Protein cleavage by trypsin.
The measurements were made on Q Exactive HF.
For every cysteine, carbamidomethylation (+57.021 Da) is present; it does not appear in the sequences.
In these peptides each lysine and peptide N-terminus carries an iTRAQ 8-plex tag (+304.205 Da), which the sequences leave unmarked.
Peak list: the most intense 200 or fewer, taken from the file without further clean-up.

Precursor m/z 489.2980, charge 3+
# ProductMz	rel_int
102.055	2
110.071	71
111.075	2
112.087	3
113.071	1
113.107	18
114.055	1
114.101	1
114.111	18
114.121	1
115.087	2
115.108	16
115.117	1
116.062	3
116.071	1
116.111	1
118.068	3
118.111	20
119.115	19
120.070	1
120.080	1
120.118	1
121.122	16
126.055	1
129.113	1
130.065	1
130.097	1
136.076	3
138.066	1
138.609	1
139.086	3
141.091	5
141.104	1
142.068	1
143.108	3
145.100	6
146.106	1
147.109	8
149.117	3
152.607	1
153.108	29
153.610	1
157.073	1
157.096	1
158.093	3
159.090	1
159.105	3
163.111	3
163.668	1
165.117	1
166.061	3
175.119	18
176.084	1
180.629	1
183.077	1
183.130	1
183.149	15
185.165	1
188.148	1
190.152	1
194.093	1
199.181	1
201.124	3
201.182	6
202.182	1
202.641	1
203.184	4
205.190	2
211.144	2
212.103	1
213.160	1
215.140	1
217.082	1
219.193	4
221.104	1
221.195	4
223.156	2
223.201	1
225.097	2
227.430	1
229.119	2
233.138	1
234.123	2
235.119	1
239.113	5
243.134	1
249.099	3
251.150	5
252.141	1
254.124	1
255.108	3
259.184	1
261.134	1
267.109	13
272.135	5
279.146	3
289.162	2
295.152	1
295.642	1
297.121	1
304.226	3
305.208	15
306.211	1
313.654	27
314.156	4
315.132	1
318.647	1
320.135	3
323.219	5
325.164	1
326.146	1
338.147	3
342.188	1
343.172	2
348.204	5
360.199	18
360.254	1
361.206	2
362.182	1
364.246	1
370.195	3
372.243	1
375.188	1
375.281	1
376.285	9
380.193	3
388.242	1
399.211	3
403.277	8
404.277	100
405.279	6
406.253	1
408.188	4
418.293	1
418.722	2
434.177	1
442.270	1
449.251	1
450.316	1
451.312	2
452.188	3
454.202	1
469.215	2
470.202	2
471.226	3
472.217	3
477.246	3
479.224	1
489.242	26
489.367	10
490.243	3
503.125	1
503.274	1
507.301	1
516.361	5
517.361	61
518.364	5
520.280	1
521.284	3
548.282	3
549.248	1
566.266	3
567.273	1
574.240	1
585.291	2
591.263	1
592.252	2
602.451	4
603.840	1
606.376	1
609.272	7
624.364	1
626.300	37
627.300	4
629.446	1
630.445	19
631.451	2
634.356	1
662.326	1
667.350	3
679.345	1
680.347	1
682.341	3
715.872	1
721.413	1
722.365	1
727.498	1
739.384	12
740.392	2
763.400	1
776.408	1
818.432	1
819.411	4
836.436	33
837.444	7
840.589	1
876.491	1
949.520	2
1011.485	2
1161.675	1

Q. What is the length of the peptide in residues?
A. It contains 10 residues.

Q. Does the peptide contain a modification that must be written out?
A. Modifications to report: none.

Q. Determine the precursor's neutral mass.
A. Take the m/z, subtract 1.00728, multiply what remains by 3, and you get 1464.872 Da.

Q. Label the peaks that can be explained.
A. E immonium at 102.055 | H immonium at 110.071 | H immonium isotope at 111.075 | R-17 immonium at 112.087 | reporter at 113.107 | reporter at 114.111 | reporter at 114.121 | reporter at 115.108 | reporter at 115.117 | reporter at 116.111 | reporter at 118.111 | reporter at 119.115 | reporter at 120.118 | reporter at 121.122 | R immonium at 129.113 | y1-17 at 158.093 | y1 at 175.119 | IP-28 internal at 183.149 | IP internal at 211.144 | IH-28 internal at 223.156 | HE-28 internal at 239.113 | HE-18 internal at 249.099 | IH internal at 251.150 | HE internal at 267.109 | y2-17 at 272.135 | y2 at 289.162 | EAN-18 internal at 297.121 | y5^2 at 313.654 | y5^2 isotope at 314.156 | EAN internal at 315.132 | HEA-18 internal at 320.135 | HEA internal at 338.147 | y3-18 at 342.188 | y3-17 at 343.172 | PIH internal at 348.204 | y3 at 360.199 | y3 isotope at 361.206 | IHE-18 internal at 362.182 | y6^2 at 370.195 | a1 at 376.285 | IHE internal at 380.193 | b1 at 404.277 | b1 isotope at 405.279 | y7^2 at 418.722 | HEAN internal at 452.188 | y4-18 at 471.226 | y4-17 at 472.217 | PIHE internal at 477.246 | b2 at 517.361 | b2 isotope at 518.364 | PIHEA internal at 548.282 | a3 at 602.451 | y5-17 at 609.272 | y5 at 626.300 | y5 isotope at 627.300 | b3 at 630.445 | b3 isotope at 631.451 | PIHEAN internal at 662.326 | y6-17 at 722.365 | b4 at 727.498 | y6 at 739.384 | y6 isotope at 740.392 | y7-18 at 818.432 | y7-17 at 819.411 | y7 at 836.436 | y7 isotope at 837.444 | b5 at 840.589 | y8 at 949.520

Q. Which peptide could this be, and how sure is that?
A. VLIPIHEANR
Confidence in the match: 0.99

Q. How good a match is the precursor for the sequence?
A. With a calculated m/z of 489.2979, the error comes to +0.1 ppm.

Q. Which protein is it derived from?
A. Dedicator of cytokinesis 7 (DOCK7, A0A452FQC4), residues 1779 to 1788 (not unique: other genes encoding it, 9).

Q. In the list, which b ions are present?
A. b1, b2, b3, b4 and b5.

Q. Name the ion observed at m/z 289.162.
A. m/z 289.162 corresponds to y2, i.e. the last 2 residues (NR), charge 1+.